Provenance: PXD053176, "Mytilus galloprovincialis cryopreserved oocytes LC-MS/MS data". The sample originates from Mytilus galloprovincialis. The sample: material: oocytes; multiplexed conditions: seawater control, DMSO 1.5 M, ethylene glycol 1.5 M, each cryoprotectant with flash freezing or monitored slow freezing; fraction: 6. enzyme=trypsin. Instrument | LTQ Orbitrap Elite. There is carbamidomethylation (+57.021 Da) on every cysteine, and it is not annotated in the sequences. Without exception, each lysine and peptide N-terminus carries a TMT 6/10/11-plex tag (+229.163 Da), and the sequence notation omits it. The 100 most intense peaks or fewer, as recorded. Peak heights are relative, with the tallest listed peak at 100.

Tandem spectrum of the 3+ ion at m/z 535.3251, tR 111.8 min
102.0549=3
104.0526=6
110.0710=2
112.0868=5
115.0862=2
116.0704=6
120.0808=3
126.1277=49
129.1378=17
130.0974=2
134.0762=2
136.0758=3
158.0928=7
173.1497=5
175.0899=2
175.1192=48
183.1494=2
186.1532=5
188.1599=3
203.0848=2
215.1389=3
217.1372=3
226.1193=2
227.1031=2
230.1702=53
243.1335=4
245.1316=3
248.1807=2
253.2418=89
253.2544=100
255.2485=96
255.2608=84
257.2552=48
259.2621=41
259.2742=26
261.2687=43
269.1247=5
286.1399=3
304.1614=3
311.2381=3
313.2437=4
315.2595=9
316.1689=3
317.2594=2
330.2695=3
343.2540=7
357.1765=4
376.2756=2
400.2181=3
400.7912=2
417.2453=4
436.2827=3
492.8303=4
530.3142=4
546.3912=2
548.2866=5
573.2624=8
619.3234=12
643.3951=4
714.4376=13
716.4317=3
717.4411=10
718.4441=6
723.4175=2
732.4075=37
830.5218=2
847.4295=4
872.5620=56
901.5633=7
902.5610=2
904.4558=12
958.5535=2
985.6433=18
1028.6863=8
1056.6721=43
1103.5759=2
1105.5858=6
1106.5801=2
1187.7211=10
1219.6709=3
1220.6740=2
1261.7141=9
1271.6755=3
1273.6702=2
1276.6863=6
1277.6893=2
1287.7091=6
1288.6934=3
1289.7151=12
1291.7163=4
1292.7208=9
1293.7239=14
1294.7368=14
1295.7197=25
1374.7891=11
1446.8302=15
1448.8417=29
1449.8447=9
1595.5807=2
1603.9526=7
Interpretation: IKGDIAMLER
Confidence: very high
Also possible: none
Modifications: only the fixed ones; Precursor mass error: +0.1 ppm; Explained intensity: 35%; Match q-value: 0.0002; Protein: Lamin B (MGAL_10B030651, A0A8B6EC67); Protein positions: 184-193; Protein's organism: Mytilus galloprovincialis
Peaks accounted for:
* 102.0549 = imm. E
* 104.0526 = imm. M
* 112.0868 = imm. R-NH3
* 126.1277 = tag reporter
* 129.1378 = tag reporter
* 158.0928 = y1-NH3
* 175.1192 = y1
* 230.1702 = whole tag
* 286.1399 = internal GDI
* 304.1614 = y2
* 315.2595 = a1
* 316.1689 = internal IAM
* 343.2540 = b1
* 357.1765 = internal GDIA
* 400.2181 = y3-NH3
* 417.2453 = y3
* 530.3142 = internal KGD
* 548.2866 = y4
* 619.3234 = y5
* 643.3951 = internal KGDI
* 732.4075 = y6
* 847.4295 = y7
* 872.5620 = b4
* 904.4558 = y8
* 985.6433 = b5
* 1028.6863 = a6
* 1056.6721 = b6
* 1187.7211 = b7
* 1261.7141 = y9
* 1603.9526 = prec